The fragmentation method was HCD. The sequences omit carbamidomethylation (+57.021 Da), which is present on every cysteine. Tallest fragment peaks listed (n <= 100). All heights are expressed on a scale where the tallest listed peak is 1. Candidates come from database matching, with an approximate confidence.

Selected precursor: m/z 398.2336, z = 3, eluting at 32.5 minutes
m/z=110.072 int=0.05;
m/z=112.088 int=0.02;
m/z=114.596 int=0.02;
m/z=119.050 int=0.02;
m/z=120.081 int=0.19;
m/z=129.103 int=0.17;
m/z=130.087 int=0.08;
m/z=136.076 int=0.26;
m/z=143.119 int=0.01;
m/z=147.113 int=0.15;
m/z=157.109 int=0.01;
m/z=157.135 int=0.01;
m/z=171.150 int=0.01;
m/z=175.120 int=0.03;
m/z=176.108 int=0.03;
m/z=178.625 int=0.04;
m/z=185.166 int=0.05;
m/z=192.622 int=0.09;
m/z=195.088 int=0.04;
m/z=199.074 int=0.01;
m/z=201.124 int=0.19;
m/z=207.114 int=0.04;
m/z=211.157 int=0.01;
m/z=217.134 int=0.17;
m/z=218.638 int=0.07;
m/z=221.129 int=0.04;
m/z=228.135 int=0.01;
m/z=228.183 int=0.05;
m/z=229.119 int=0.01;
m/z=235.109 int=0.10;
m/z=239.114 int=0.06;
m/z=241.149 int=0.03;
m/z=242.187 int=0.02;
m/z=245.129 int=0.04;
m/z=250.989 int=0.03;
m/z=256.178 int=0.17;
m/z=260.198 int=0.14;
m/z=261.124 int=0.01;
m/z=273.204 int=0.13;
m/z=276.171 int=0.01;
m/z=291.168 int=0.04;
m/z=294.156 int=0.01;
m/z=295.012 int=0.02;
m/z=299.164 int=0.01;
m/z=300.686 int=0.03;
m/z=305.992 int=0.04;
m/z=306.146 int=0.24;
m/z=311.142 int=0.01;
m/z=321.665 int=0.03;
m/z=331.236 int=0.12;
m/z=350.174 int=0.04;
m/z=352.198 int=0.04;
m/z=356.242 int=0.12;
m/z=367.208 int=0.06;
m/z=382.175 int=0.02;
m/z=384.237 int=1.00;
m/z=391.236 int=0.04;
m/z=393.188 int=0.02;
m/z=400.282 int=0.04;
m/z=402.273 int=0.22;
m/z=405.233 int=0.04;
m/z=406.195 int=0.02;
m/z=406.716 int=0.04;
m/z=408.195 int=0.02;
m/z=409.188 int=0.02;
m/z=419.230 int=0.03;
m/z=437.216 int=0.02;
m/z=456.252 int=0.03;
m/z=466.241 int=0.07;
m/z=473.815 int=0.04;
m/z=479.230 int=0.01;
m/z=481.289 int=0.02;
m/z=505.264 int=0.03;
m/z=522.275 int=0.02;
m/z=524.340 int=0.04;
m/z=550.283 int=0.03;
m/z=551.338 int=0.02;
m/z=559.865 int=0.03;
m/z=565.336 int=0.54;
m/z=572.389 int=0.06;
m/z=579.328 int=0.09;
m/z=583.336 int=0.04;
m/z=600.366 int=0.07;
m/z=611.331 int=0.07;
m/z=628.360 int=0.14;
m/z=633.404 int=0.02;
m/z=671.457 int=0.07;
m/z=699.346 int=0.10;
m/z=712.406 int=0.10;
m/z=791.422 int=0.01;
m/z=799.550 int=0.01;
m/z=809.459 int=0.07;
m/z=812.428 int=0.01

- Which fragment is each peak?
  147.11 y1 +K; 260.20 y2 +L; 331.24 y3 +A; 402.27 y4 +A; 565.34 y5 +Y; 712.41 y6 +F; 809.46 y7 +P; 405.23 y7(2+); 256.18 b2 +RV; 384.24 b3 +Q; 192.62 b3(2+); 481.29 b4 +P; 241.15 b4(2+); 628.36 b5 +F; 791.42 b6 +Y; 129.10 y1-H2O; 130.09 y1-NH3; 242.19 y2-H2O; 367.21 b3-NH3; 611.33 b5-NH3; 228.18 a2; 356.24 a3; 600.37 a5; 207.11 int YA-CO; 217.13 int PF-CO; 228.14 int VQ; 235.11 int YA; 245.13 int PF; 306.15 int YAA; 311.14 int FY; 382.18 int FYA; 408.20 int PFY; 419.23 int YAAL; 479.23 int PFYA; 112.09 imm R-NH3; 120.08 imm F; 136.08 imm Y

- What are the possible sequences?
  RVQPFYAALK (0.99)

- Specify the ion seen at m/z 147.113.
  What appears at m/z 147.113 is y1, namely the last residue (K), charge 1+.